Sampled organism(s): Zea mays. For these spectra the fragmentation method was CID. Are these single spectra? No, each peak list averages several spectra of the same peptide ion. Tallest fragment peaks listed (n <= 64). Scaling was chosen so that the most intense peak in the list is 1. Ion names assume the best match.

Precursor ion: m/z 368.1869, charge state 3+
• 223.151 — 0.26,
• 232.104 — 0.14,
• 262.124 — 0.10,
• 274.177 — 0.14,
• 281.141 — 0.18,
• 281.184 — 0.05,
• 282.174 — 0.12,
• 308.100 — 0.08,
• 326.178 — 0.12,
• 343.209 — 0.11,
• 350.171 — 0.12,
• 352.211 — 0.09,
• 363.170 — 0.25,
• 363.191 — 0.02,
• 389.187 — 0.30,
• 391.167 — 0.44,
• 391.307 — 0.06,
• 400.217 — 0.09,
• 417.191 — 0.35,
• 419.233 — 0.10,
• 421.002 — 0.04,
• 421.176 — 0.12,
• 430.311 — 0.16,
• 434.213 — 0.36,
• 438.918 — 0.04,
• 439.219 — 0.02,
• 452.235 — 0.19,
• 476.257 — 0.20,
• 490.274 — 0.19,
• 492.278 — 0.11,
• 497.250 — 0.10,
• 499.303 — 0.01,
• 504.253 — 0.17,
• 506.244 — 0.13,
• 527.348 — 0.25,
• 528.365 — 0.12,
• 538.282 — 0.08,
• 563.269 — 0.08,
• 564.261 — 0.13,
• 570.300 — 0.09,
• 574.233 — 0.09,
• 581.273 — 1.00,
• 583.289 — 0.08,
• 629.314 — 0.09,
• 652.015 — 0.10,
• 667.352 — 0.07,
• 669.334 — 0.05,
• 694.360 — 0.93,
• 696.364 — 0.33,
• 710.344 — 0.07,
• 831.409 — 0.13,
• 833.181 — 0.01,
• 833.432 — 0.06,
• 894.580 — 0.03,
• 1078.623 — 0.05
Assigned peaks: 274.177 (y2 +VR); 434.213 (y3 +C(+57.02)); 581.273 (y4 +F); 694.360 (y5 +L); 831.409 (y6 +H); 669.334 (b6); 417.191 (y3-17); 563.269 (y4-18); 564.261 (y4-17); 391.167 (b4-18); 504.253 (b5-18); 308.100 (int FC(+57.02)); 421.176 (int LFC(+57.02))
Matches:
* EAAHLFC(+57.02)VR - 99%
Modifications: carbamidomethylation on C7
Chemical formula: C48H75N15O13S
Calculated mass: 1101.5389 Da
Order not shown by the fragments: E1-A3, V8-R9